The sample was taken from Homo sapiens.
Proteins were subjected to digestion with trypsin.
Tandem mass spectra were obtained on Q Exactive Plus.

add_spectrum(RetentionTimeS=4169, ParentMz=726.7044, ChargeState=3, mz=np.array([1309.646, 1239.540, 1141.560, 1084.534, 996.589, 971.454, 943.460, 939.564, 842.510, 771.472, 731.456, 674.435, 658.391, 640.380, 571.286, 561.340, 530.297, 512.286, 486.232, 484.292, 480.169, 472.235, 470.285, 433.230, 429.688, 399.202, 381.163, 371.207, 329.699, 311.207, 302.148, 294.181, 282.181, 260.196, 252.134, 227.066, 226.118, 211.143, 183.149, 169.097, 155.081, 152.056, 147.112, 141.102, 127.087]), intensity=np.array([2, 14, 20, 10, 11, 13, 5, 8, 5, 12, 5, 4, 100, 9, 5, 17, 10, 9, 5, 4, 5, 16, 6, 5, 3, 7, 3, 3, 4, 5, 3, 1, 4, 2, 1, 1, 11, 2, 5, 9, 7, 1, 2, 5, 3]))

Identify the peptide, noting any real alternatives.
(-17.03)-QDDS(+79.97)PPRPIIGPALPPGFIK (almost certain, 99%)

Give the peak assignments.
127.087 (GP-CO internal) | 141.102 (PA-CO internal) | 147.112 (y1) | 155.081 (GP internal) | 169.097 (PA internal) | 183.149 (PI-CO internal) | 211.143 (PI internal) | 226.118 (GPA internal) | 227.066 (b2) | 252.134 (PPG internal) | 260.196 (y2) | 282.181 (PAL internal) | 302.148 (PGF internal) | 329.699 (y6²⁺) | 381.163 (b7-H3PO4²⁺) | 399.202 (PPGF internal) | 429.688 (b8-H3PO4²⁺) | 470.285 (y9²⁺) | 486.232 (b9-H3PO4²⁺) | 512.286 (PPGFI internal) | 561.340 (y5) | 571.286 (b11-H3PO4²⁺) | 658.391 (y6) | 674.435 (PPRPII internal) | 771.472 (y7) | 842.510 (y8) | 939.564 (y9) | 971.454 (b9-H3PO4) | 996.589 (y10) | 1084.534 (b10-H3PO4) | 1141.560 (b11-H3PO4) | 1239.540 (b11) | 1309.646 (b13-H3PO4)

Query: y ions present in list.
y1, y2, y5, y6, y7, y8, y9 and y10.

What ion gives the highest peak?
The peak at m/z 658.391 is assigned to y6, which represents the last 6 residues (PPGFIK), charge 1+.

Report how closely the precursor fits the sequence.
Computed m/z 726.7047, giving -0.4 ppm error.

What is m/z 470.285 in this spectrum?
The m/z 470.285 peak is y9²⁺, meaning the last 9 residues (PALPPGFIK), charge 2+.